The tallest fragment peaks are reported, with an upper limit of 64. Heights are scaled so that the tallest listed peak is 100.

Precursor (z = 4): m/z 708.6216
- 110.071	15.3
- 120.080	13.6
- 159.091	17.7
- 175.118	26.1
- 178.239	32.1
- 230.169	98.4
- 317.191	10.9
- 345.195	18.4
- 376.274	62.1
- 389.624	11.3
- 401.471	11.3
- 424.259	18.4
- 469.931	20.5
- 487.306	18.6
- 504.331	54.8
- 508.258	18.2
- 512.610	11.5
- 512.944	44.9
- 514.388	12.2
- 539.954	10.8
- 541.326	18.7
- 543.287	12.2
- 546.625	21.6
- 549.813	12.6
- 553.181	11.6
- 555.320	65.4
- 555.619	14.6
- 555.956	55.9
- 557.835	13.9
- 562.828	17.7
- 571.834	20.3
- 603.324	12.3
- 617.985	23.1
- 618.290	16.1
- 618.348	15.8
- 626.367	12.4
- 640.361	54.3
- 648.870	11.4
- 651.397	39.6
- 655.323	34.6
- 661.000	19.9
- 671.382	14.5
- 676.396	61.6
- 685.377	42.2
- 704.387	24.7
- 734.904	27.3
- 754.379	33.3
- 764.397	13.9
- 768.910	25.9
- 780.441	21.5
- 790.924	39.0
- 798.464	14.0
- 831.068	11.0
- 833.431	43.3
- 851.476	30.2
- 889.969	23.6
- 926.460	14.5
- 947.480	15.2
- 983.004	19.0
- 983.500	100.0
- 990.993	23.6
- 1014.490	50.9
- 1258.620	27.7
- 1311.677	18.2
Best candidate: [TMT6plex]-EMK[TMT6plex]PPTHQEEWEAEFQK[TMT6plex]
Certainty: high
Not ruled out: none
Mods: a TMT 6/10/11-plex tag on the N-terminus, a TMT 6/10/11-plex tag on K3 and a TMT 6/10/11-plex tag on K17 | Share of listed intensity explained: 45% | Backbone bonds with an ion: 12 of 16 | Observed mass: 2830.457 Da | Residues the ladder does not order: E1-K3, P4-T6
Fragment assignments: 110.07 = imm. H; 120.08 = imm. F; 159.09 = imm. W; 230.17 = cleaved tag; 376.27 = y1; 424.26 = b3++; 469.93 = b8+++; 487.31 = y2-NH3; 504.33 = y2; 512.94 = b9+++; 555.96 = b10+++; 562.83 = b6-H2O++; 571.83 = b6++; 617.99 = b11+++; 640.36 = b7++; 651.40 = y3; 661.00 = b12+++; 704.39 = b8++; 768.91 = b9++; 780.44 = y4; 833.43 = b10++; 851.48 = y5; 926.46 = b11++; 990.99 = b12++

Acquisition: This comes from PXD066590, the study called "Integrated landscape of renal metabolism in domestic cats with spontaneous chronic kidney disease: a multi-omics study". The biological material was derived from Felis catus. Sample details: material: kidney medulla. Enzyme used for proteolysis: trypsin. For these measurements the instrument was Orbitrap Fusion Lumos.